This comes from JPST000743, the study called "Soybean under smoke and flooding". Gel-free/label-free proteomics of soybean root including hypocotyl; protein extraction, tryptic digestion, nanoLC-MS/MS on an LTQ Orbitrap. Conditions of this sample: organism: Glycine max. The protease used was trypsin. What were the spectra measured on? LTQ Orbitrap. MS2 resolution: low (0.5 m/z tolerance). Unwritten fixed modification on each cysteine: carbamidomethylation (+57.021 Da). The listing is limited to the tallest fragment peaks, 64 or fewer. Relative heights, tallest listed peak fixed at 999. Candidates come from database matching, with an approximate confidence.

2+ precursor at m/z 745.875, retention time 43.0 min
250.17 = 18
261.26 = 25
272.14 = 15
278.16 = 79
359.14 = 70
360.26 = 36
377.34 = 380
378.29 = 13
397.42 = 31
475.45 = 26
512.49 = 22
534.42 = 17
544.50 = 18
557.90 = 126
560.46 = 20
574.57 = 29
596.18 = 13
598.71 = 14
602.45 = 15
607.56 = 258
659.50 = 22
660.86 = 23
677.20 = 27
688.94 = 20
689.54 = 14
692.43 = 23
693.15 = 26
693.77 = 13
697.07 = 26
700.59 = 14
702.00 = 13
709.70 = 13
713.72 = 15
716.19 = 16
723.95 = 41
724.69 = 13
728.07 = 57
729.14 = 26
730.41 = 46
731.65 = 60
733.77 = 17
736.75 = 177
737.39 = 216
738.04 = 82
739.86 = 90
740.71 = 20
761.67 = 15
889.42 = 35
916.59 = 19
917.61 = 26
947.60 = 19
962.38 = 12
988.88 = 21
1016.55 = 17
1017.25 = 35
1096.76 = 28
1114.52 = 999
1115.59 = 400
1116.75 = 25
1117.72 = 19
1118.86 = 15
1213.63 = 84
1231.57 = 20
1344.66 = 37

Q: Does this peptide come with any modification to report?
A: None.

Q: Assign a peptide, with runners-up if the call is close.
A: {"NYVPTWAFDHIK": 0.99}

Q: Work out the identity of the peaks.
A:
278.16 → b2
359.14 → b3-H2O
377.34 → b3
378.29 → b3 13C
397.42 → y3
512.49 → y4
557.90 → y9²⁺
607.56 → y10²⁺
659.50 → y5
688.94 → y11²⁺
730.41 → y6
736.75 → p-H2O²⁺
1114.52 → y9
1115.59 → y9 13C
1213.63 → y10
1231.57 → b10
1344.66 → b11

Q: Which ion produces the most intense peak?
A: m/z 1114.52, ion y9, the last 9 residues (PTWAFDHIK), charge 1+.

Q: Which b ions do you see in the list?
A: b2, b3, b10 and b11.

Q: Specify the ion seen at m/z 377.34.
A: m/z 377.34 is identified as b3, representing the first 3 residues (NYV), charge 1+.